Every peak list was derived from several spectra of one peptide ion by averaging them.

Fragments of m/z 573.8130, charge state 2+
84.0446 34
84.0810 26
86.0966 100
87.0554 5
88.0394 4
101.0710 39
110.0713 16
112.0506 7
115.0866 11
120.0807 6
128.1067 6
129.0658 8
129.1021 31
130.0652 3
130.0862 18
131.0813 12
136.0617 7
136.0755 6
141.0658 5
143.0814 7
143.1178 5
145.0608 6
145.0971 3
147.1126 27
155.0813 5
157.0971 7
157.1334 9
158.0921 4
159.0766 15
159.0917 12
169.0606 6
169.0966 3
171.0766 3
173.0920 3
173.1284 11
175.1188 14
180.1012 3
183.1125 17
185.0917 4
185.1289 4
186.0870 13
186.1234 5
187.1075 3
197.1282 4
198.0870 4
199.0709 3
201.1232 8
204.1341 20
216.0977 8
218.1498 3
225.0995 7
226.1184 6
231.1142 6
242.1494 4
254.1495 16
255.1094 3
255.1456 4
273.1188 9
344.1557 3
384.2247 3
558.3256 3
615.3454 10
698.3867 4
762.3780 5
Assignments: 147.11: y1 +K; 204.13: y2 +G; 558.33: y6; 615.35: y7 +G; 762.38: y8 +M[Oxidation]; 201.12: b2 +VT; 129.10: y1-H2O; 130.09: y1-NH3; 186.12: y2-H2O; 187.11: y2-NH3; 698.39: y8-CH4SO; 183.11: b2-H2O; 254.15: b3-H2O; 173.13: a2; 84.08: imm(K-NH3); 86.10: imm(L/I)
Top candidate: VTAIM[Oxidation]GPSGIGK (very high)
Mods: oxidation on M5 | Formula: C49H87N13O16S | Explained intensity: 46% | Cleavages seen: 6 of 11 | Stretches of unproven order: V1-T2, A3-I4, P7-I10

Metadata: Derived from Escherichia coli. The fragmentation method was HCD.